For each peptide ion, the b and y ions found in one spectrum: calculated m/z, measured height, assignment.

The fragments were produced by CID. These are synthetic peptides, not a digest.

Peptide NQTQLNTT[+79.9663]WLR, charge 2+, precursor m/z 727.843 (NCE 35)
243.109,380 "b2"
288.203,200 "y2"
344.156,130 "b3"
378.676,10 "y5++"
472.215,190 "b4"
474.282,330 "y3"
492.239,90 "y7++"
556.268,70 "y8++"
585.299,340 "b5"
606.792,110 "y9++"
655.296,380 "y4"
670.822,999 "y10++"
699.342,769 "b6"
756.344,290 "y5"
800.390,130 "b7"
870.387,739 "y6"
981.404,10 "b8"
983.471,739 "y7"
1111.530,130 "y8"
1167.483,40 "b9"
1212.577,629 "y9"
1280.567,80 "b10"

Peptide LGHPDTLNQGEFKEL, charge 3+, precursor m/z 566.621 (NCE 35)
261.145,30 "y2"
308.172,30 "b3"
361.690,10 "y6++"
367.695,30 "b7++"
389.239,70 "y3"
424.717,110 "b8++"
425.719,100 "y7++"
482.740,110 "y8++"
488.746,380 "b9++"
517.257,190 "b10++"
520.251,20 "b5"
536.308,250 "y4"
539.282,20 "y9++"
581.778,110 "b11++"
589.806,20 "y10++"
621.299,30 "b6"
647.320,40 "y11++"
655.312,90 "b12++"
665.350,110 "y5"
695.846,30 "y12++"
719.360,280 "b13++"
722.372,460 "y6"
734.383,190 "b7"
783.881,999 "b14++"
792.886,20 "y14++"
848.426,100 "b8"
850.430,60 "y7"
964.473,20 "y8"
976.485,20 "b9"

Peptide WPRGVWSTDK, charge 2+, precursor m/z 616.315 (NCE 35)
262.140,209 "y2"
284.139,15 "b2"
363.187,164 "y3"
368.187,30 "y6++"
391.708,15 "b6++"
396.698,30 "y7++"
435.224,45 "b7++"
440.240,60 "b3"
450.219,313 "y4"
474.749,253 "y8++"
485.748,134 "b8++"
497.262,45 "b4"
523.275,492 "y9++"
543.262,418 "b9++"
596.330,358 "b5"
636.299,164 "y5"
735.367,30 "y6"
782.410,597 "b6"
792.389,209 "y7"
869.442,209 "b7"
948.490,60 "y8"
970.489,298 "b8"
1045.542,60 "y9"
1085.516,999 "b9"

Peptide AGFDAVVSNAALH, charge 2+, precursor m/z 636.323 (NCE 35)
269.161,20 "y2"
276.134,10 "b3"
340.198,80 "y3"
391.161,90 "b4"
411.235,60 "y4"
441.246,20 "y9++"
462.198,150 "b5"
498.759,30 "y10++"
525.278,230 "y5"
561.267,579 "b6"
572.293,140 "y11++"
600.804,90 "y12++"
612.310,749 "y6"
660.335,300 "b7"
711.378,999 "y7"
747.367,130 "b8"
810.447,350 "y8"
861.410,30 "b9"
881.484,100 "y9"
932.447,80 "b10"
996.511,80 "y10"
1003.484,30 "b11"
1116.568,30 "b12"

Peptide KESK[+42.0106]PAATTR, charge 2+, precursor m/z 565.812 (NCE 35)
175.119,20 "y1"
258.145,130 "b2"
276.167,30 "y2"
308.674,20 "y6++"
342.190,80 "b6++"
345.177,20 "b3"
377.214,60 "y3"
377.708,10 "b7++"
393.727,20 "y7++"
428.232,40 "b8++"
437.243,20 "y8++"
448.251,60 "y4"
478.756,40 "b9++"
501.764,20 "y9++"
515.282,200 "b4"
519.289,50 "y5"
616.341,999 "y6"
683.372,30 "b6"
754.409,40 "b7"
786.447,90 "y7"
855.457,60 "b8"
873.479,509 "y8"
956.505,30 "b9"
1002.521,420 "y9"